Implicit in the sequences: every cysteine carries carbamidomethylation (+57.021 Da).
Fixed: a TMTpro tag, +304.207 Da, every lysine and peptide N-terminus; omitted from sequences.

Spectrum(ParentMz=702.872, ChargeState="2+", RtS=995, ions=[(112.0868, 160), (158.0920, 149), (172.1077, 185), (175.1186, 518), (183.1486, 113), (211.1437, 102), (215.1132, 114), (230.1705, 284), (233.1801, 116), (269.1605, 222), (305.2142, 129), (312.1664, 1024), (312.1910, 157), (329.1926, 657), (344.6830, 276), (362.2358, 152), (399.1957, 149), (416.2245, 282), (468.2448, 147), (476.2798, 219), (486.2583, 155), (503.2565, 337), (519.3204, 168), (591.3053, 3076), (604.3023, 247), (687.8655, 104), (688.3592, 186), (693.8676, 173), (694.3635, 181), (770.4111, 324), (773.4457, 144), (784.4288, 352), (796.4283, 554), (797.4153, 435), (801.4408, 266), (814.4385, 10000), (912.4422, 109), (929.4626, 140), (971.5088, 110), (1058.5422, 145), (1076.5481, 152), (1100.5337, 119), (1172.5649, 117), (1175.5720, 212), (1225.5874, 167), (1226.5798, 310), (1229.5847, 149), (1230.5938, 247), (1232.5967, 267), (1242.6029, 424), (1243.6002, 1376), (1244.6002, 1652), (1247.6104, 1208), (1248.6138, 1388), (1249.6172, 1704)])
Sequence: GNDPLTSSPGR
Probability correct: 0.99
Mods: only the fixed ones
Molecular formula: C52[13C]7H98N16[15N]2O21
Calculated mass: 1403.7329 Da
Matched intensity: 64%
Cleavages seen: 9 of 10
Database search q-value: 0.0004
Protein match: DNA replication licensing factor MCM2 (MCM2, P49736)
Measured neutral mass: 1403.729 Da
Order not fixed by the main ion series: P9-G10
What each peak is: imm. R-NH3 at 112.0868; y1-NH3+ at 158.0920; y1+ at 175.1186; PL-CO internal at 183.1486; PL internal at 211.1437; y2-NH3+ at 215.1132; tag ion at 305.2142; y3-NH3+ at 312.1664; PLT internal at 312.1910; y3+ at 329.1926; b1+ at 362.2358; y4-NH3+ at 399.1957; y4+ at 416.2245; b2+ at 476.2798; PLTSS internal at 486.2583; y5+ at 503.2565; b3+ at 591.3053; y6+ at 604.3023; b4+ at 688.3592; p-H2O++ at 693.8676; p-NH3++ at 694.3635; a5+ at 773.4457; y8-H2O+ at 796.4283; y8-NH3+ at 797.4153; b5+ at 801.4408; y8+ at 814.4385; y9-NH3+ at 912.4422; y9+ at 929.4626; b7-H2O+ at 971.5088; b8-H2O+ at 1058.5422; b8+ at 1076.5481

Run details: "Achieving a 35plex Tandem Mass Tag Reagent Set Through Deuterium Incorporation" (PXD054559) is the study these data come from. Sample species: Homo sapiens. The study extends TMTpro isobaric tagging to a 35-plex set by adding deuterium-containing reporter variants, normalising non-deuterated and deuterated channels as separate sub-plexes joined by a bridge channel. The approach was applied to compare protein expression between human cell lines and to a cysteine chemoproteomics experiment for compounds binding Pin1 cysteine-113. Enzyme: trypsin. For these spectra the fragmentation method was HCD.